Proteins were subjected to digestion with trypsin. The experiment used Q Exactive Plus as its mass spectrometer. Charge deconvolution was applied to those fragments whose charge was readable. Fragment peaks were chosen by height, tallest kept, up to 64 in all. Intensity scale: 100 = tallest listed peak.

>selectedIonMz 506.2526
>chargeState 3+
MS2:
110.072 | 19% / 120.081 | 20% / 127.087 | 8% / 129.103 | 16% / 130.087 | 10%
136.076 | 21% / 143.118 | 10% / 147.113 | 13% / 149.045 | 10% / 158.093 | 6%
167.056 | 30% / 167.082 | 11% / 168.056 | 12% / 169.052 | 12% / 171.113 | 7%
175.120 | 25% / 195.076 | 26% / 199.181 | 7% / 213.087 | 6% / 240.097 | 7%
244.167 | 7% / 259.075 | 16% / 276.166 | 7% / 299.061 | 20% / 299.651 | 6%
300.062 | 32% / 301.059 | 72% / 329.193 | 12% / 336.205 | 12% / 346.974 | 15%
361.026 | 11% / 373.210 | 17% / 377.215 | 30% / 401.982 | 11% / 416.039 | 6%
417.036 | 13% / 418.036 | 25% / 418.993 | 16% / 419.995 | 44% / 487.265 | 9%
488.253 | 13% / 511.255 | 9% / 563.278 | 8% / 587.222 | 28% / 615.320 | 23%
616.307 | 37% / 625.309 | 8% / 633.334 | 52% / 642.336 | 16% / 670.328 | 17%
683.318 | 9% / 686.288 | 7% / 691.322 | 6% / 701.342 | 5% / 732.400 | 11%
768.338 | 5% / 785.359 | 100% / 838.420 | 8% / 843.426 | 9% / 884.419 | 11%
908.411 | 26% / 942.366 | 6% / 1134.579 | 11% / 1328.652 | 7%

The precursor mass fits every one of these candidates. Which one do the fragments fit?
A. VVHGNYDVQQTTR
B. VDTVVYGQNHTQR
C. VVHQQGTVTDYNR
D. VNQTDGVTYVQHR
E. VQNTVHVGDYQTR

Answer: A, VVHGNYDVQQTTR. Matched b and y fragment ions: 9 for A, 1 for B, 2 for C, 1 for D and 3 for E.

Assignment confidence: 0.99
Explained peaks:
- 175.120: y1
- 276.166: y2
- 377.215: y3
- 633.334: y5
- 732.400: y6
- 336.205: b3
- 670.328: b6
- 785.359: b7
- 884.419: b8
- 158.093: y1-NH3
- 487.265: y4-H2O
- 488.253: y4-NH3
- 615.320: y5-H2O
- 616.307: y5-NH3
- 768.338: b7-NH3
- 642.336: a6
- 110.072: imm(H)
- 136.076: imm(Y)